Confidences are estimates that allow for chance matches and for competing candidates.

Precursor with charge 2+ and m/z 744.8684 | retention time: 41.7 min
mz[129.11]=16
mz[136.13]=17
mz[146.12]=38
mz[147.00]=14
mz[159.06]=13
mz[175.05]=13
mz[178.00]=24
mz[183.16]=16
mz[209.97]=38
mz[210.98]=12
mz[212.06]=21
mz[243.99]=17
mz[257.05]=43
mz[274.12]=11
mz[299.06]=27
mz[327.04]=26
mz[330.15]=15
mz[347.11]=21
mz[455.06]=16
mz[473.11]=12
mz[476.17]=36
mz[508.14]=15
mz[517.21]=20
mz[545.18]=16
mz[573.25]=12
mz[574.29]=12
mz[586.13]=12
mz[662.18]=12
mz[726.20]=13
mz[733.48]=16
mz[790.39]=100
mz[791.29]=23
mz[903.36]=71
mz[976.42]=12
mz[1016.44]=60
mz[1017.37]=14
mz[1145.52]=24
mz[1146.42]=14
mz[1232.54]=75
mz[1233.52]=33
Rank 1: [+57.0215]-AQSELLGAADEATR (80%) or anything else (20%)
Observed mass: 1487.722 Da
Fragment ions:
- 129.11: b1
- 175.05: y1
- 257.05: b2
- 327.04: b3-NH3
- 330.15: y3-NH3
- 347.11: y3
- 455.06: b4-H2O
- 473.11: b4
- 476.17: y4
- 573.25: y11^2+ or y5-H2O
- 586.13: b5
- 662.18: y6
- 733.48: y7
- 790.39: y8
- 791.29: y8 13C
- 903.36: y9
- 1016.44: y10
- 1017.37: y10 13C
- 1145.52: y11
- 1146.42: y11 13C
- 1232.54: y12
- 1233.52: y12 13C

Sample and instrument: Proteolytic enzyme: trypsin. Fragmented using HCD. Fragment masses are of low resolution, good to about 0.5 m/z.